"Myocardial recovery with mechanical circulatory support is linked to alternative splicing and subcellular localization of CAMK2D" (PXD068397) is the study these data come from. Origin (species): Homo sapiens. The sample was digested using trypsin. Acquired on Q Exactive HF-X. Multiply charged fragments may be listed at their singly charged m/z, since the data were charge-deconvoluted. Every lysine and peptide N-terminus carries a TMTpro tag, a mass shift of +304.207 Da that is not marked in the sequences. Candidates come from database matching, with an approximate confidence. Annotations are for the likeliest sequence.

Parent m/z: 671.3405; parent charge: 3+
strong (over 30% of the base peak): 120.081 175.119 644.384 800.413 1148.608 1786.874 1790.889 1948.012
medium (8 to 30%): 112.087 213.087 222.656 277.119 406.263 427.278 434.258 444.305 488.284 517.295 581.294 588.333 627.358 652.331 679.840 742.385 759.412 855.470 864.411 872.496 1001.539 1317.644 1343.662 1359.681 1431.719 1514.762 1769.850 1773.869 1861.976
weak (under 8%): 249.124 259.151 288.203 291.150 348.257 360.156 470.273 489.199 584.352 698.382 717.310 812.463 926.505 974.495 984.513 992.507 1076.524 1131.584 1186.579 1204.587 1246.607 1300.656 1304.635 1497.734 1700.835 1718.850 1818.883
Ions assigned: 175.119: y1 +R, 444.305: y3 +LR, 222.656: y3²⁺, 644.384: y5 +AE, 759.412: y6 +D, 872.496: y7 +L, 1001.539: y8 +E, 1148.608: y9 +F, 1431.719: y12 +APD, 434.258: b1 +E, 581.294: b2 +M[+15.9949], 652.331: b3 +A, 864.411: b5 +PD, 427.278: y3-NH3, 627.358: y5-NH3, 742.385: y6-NH3, 855.470: y7-NH3, 984.513: y8-NH3, 1131.584: y9-NH3, 1246.607: y10-NH3, 1343.662: y11-NH3, 1514.762: y13-CH4SO, 517.295: b2-CH4SO, 588.333: b3-CH4SO, 800.413: b5-CH4SO, 1076.524: b7-CH4SO, 1304.635: b9-CH4SO, 406.263: a1, 213.087: internal-PD, 249.124: internal-FE-CO, 277.119: internal-FE, 360.156: internal-PDF, 470.273: internal-AELR, 489.199: internal-PDFE, 717.310: internal-PDFELD, 112.087: imm R-NH3, 120.081: imm F
Proposed peptides:
* EM[+15.9949]APDFELDAELRR (0.99)
Formula: C80[13C]7H139N21[15N]2O29S | Precursor mass error: -0.4 ppm | Intensity explained: 68% | Backbone bonds with an ion: 10 of 13 | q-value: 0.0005 | From protein: Titin (TTN, Q8WZ42) | Residues: 21698-21711 | Neutral mass: 2011.000 Da